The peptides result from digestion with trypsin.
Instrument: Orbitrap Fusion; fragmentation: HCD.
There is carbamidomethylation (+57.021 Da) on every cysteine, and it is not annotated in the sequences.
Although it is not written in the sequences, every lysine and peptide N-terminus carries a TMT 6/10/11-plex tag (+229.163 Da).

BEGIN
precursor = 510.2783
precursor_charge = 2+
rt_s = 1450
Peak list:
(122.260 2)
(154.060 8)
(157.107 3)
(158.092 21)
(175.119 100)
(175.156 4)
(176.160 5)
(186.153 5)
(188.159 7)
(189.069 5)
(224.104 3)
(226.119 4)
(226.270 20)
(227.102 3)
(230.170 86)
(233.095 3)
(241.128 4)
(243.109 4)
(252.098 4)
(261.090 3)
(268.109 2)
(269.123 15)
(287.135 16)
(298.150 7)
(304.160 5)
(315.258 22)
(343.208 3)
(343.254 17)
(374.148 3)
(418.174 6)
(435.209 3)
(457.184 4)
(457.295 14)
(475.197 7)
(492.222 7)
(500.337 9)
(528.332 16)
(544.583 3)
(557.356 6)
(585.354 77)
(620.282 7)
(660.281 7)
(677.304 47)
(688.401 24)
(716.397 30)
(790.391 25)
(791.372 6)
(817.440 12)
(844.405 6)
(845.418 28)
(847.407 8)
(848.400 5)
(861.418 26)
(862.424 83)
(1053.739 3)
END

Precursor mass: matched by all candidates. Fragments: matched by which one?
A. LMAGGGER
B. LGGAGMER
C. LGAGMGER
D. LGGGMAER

The peptide is LGGAGMER (B). Matching b and y ions: 5 for A, 10 for B, 8 for C and 7 for D.

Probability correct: 99%
Ions assigned: 157.107 is y1-H2O | 158.092 is y1-NH3 | 175.119 is y1 | 189.069 is int. GM | 230.170 is whole tag | 233.095 is int. ME-CO | 243.109 is int. GGAG | 261.090 is int. ME | 287.135 is y2-NH3 | 304.160 is y2 | 315.258 is a1 | 343.254 is b1 | 418.174 is y3-NH3 | 457.295 is b3 | 475.197 is y4-NH3 | 492.222 is y4 | 500.337 is a4 | 528.332 is b4 | 557.356 is a5 | 585.354 is b5 | 620.282 is y6 | 660.281 is y7-NH3 | 677.304 is y7 | 688.401 is a6 | 716.397 is b6